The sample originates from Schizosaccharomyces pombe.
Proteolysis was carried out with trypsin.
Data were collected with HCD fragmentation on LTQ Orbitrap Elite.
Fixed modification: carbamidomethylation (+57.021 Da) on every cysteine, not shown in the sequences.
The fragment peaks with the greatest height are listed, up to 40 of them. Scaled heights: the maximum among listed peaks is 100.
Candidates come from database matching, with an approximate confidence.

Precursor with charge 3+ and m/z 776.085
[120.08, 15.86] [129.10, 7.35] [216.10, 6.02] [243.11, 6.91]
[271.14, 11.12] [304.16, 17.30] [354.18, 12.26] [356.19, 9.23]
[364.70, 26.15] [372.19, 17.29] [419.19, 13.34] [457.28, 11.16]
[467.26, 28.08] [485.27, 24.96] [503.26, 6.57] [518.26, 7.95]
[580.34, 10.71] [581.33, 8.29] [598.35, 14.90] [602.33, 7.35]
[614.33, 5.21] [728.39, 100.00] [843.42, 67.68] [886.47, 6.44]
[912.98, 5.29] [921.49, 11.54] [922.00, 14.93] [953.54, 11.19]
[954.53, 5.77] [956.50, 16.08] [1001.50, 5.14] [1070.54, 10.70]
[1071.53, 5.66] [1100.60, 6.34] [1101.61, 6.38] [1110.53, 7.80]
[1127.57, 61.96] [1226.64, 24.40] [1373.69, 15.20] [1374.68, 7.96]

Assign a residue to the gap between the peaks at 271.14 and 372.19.
The interval measures 101.05 and matches threonine (T), residue mass 101.05.

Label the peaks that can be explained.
{"120.08": "immonium F", "129.10": "a2", "216.10": "internal-NT", "243.11": "internal-GAN", "271.14": "b3", "304.16": "y2", "354.18": "b4-H2O", "356.19": "y6-NH3++", "364.70": "y6++", "372.19": "b4", "419.19": "y3", "457.28": "a5", "467.26": "b5-H2O", "485.27": "b5", "518.26": "y4", "580.34": "b6-H2O", "581.33": "b6-NH3", "598.35": "b6", "728.39": "y6", "843.42": "y7", "912.98": "y17-NH3++", "921.49": "y17++", "922.00": "y17++ 13C", "953.54": "b10", "956.50": "y8", "1070.54": "y9", "1110.53": "y10-NH3", "1127.57": "y10", "1226.64": "y11", "1373.69": "y12"}

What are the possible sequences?
GVNTLIGANLFVGNLDPLVDER
How sure: 99%

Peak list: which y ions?
y2, y3, y4, y6, y7, y8, y9, y10, y11, y12 and y17.

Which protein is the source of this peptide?
Spliceosome-associated protein 49 (sap49, O14102), residues 92 to 113.

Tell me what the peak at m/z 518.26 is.
m/z 518.26 corresponds to y4, i.e. the last 4 residues (VDER), charge 1+.

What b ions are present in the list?
b3, b4, b5, b6 and b10.